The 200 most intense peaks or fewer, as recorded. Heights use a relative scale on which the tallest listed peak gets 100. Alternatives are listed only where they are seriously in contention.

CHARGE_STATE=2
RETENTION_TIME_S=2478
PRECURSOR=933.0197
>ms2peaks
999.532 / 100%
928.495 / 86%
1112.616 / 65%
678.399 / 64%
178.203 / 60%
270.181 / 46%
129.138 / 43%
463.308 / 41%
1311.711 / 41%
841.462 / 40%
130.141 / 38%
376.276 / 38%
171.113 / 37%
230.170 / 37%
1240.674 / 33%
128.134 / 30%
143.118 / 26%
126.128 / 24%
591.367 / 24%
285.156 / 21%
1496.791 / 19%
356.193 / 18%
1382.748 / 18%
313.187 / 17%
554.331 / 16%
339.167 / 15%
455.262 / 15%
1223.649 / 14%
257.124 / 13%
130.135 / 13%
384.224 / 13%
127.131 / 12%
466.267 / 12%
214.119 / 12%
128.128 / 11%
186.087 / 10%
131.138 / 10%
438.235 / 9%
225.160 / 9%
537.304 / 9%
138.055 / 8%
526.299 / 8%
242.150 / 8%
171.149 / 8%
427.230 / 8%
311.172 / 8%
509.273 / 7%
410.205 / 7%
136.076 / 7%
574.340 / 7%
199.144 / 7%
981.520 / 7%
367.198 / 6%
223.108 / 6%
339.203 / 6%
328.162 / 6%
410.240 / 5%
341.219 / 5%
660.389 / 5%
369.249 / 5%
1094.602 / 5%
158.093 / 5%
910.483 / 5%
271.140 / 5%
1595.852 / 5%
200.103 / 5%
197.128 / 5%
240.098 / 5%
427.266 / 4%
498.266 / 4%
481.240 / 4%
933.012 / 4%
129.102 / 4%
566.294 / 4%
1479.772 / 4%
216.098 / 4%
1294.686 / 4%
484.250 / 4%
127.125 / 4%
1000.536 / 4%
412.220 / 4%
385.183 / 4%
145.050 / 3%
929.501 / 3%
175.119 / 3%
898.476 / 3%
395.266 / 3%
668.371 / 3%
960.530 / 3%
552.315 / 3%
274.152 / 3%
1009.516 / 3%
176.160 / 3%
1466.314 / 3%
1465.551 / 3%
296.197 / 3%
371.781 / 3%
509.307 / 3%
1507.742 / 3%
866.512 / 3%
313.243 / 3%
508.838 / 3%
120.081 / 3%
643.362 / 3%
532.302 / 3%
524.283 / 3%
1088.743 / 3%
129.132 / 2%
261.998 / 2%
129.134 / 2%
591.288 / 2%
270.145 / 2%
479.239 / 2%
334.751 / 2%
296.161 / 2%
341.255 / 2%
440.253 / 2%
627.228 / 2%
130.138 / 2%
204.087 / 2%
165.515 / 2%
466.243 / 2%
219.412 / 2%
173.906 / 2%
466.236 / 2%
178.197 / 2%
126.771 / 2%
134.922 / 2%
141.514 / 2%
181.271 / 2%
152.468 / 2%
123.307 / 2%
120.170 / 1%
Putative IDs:
#1 AVVVNAAQLASYSQSK[TMT6plex], high
Modifications: a TMT 6/10/11-plex tag on K16 | Elemental formula: C79[13C]4H138N21[15N]O26 | Explained intensity: 77% | Backbone bonds with an ion: 14 of 15 | Organism: Mus musculus | Observed mass: 1864.025 Da | Stretches of unproven order: A1-V2
Peaks accounted for: 126.128: reporter; 127.125: reporter; 127.131: reporter; 128.128: reporter; 128.134: reporter; 129.132: reporter; 129.134: reporter; 129.138: reporter; 130.135: reporter; 130.138: reporter; 130.141: reporter; 131.138: reporter; 136.076: imm(Y); 143.118: a2; 158.093: int(NA-CO); 171.113: b2; 171.149: int(VV-CO); 186.087: int(NA); 199.144: int(VV); 200.103: int(AQ); 214.119: int(VN); 216.098: int(SQ); 230.170: whole tag; 242.150: int(QL); 257.124: int(NAA); 270.181: b3; 271.140: int(AAQ); 285.156: int(VNA); 313.187: int(VVN); 341.255: a4; 356.193: int(VNAA); 369.249: b4; 376.276: y1; 384.224: int(VVNA); 385.183: int(NAAQ); 463.308: y2; 466.267: b5-NH3; 537.304: b6-NH3; 554.331: b6; 574.340: y3-NH3; 591.367: y3; 660.389: y4-H2O; 678.399: y4; 841.462: y5; 866.512: b9; 910.483: y6-H2O; 928.495: y6; 929.501: y6 iso1; 981.520: y7-H2O; 999.532: y7; 1000.536: y7 iso1; 1094.602: y8-H2O; 1112.616: y8; 1223.649: y9-NH3; 1240.674: y9; 1294.686: y10-NH3; 1311.711: y10; 1382.748: y11; 1479.772: y12-NH3; 1496.791: y12; 1595.852: y13

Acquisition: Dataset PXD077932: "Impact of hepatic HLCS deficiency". Origin (species): Mus musculus. Sample details: run type: fraction series; material: liver; genotype: Hlcs floxed; time: 24 h fasted; tmt mix: eGFP-injected control and iCre-injected Hlcs liver knockout; fraction: 2. The digest was prepared with trypsin. Instrument: Orbitrap Fusion Lumos, HCD.